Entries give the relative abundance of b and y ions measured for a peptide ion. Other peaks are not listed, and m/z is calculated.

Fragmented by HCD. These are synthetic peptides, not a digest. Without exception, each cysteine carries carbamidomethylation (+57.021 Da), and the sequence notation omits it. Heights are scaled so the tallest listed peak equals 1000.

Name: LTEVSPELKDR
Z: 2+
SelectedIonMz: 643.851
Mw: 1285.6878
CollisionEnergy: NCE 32
mz_values: [1173.611, 1112.583, 1072.563, 943.521, 844.452, 757.420, 660.367, 587.309, 536.785, 531.325, 530.282, 472.264, 443.250, 422.730, 418.241, 379.214, 344.182, 290.146, 215.139, 175.119]
intensity_values: [90, 20, 400, 420, 1000, 850, 40, 250, 160, 100, 30, 90, 60, 190, 50, 180, 220, 40, 210, 170]
assignment: ["y10", "b10", "y9", "y8", "y7", "y6", "y5", "y10^2+", "y9^2+", "y4", "b5", "y8^2+", "b4", "y7^2+", "y3", "y6^2+", "b3", "y2", "b2", "y1"]

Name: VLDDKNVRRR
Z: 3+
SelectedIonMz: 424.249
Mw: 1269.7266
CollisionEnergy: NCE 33
mz_values: [586.336, 529.794, 472.281, 414.767, 350.720, 213.160, 175.119]
intensity_values: [690, 1000, 430, 470, 40, 70, 370]
assignment: ["y9^2+", "y8^2+", "y7^2+", "y6^2+", "y5^2+", "b2", "y1"]

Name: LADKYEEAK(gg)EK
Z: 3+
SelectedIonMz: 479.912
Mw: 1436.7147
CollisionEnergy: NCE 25
mz_values: [1010.479, 849.399, 847.416, 720.356, 718.373, 662.823, 627.304, 589.330, 569.791, 518.293, 425.203, 360.682, 359.690, 295.169, 276.155, 185.128, 147.113]
intensity_values: [80, 30, 50, 20, 70, 1000, 580, 100, 60, 70, 30, 20, 20, 10, 30, 100, 20]
assignment: ["y7", "b7", "y6", "b6", "y5", "y10^2+", "y9^2+", "y4", "y8^2+", "y3", "b7^2+", "b6^2+", "y5^2+", "y4^2+", "y2", "b2", "y1"]

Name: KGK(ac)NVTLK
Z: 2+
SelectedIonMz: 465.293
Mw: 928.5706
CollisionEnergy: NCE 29
mz_values: [801.483, 783.472, 744.461, 670.388, 574.356, 569.341, 470.272, 460.313, 401.245, 361.245, 356.229, 335.698, 260.197, 186.124, 147.113]
intensity_values: [562, 425, 96, 466, 68, 274, 96, 68, 110, 206, 55, 137, 356, 55, 1000]
assignment: ["y7", "b7", "y6", "b6", "y5", "b5", "b4", "y4", "y7^2+", "y3", "b3", "b6^2+", "y2", "b2", "y1"]

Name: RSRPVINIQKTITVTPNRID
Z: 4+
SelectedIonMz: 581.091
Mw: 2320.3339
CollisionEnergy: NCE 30
mz_values: [1129.621, 1028.573, 915.489, 814.442, 803.991, 754.457, 715.373, 703.933, 647.391, 614.326, 596.867, 570.012, 536.330, 532.820, 517.273, 503.307, 469.625, 468.791, 431.930, 412.248, 358.190, 307.666, 134.045]
intensity_values: [24, 98, 439, 366, 49, 73, 683, 146, 219, 1000, 732, 122, 146, 366, 49, 122, 171, 98, 244, 73, 122, 171, 219]
assignment: ["y10", "y9", "y8", "y7", "b14^2+", "b13^2+", "y6", "b12^2+", "b11^2+", "y5", "b10^2+", "b15^3+", "b14^3+", "b9^2+", "y4", "b13^3+", "b12^3+", "b8^2+", "b11^3+", "b7^2+", "y6^2+", "y5^2+", "y1"]

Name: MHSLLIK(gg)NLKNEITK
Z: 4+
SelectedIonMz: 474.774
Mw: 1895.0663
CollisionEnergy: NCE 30
mz_values: [959.552, 845.509, 732.425, 714.433, 695.391, 657.891, 604.330, 601.349, 589.016, 582.307, 490.287, 480.280, 476.624, 469.223, 438.930, 423.258, 366.716, 361.245, 356.139, 302.669, 269.107, 248.160, 147.113]
intensity_values: [90, 50, 160, 210, 120, 710, 230, 1000, 210, 730, 80, 220, 70, 460, 100, 90, 70, 90, 220, 30, 510, 300, 260]
assignment: ["y8", "y7", "y6", "y11^2+", "b6", "y10^2+", "y5", "y9^2+", "y14^3+", "b5", "y4", "y8^2+", "y11^3+", "b4", "y10^3+", "y7^2+", "y6^2+", "y3", "b3", "y5^2+", "b2", "y2", "y1"]

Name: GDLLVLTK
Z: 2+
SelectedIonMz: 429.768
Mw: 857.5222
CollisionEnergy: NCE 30
mz_values: [686.481, 573.397, 498.292, 460.313, 399.224, 361.245, 343.744, 286.140, 248.160, 173.056, 147.113]
intensity_values: [400, 1000, 10, 960, 60, 510, 30, 350, 630, 230, 210]
assignment: ["y6", "y5", "b5", "y4", "b4", "y3", "y6^2+", "b3", "y2", "b2", "y1"]

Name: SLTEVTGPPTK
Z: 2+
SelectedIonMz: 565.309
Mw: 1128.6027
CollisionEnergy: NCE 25
mz_values: [929.494, 828.446, 699.404, 688.351, 631.330, 600.335, 530.282, 521.793, 499.287, 465.251, 442.266, 431.214, 350.205, 345.213, 302.171, 248.160, 201.123, 147.113]
intensity_values: [1000, 368, 559, 59, 74, 956, 147, 44, 676, 750, 574, 279, 15, 44, 323, 29, 1000, 59]
assignment: ["y9", "y8", "y7", "b7", "b6", "y6", "b5", "y10^2+", "y5", "y9^2+", "y4", "b4", "y7^2+", "y3", "b3", "y2", "b2", "y1"]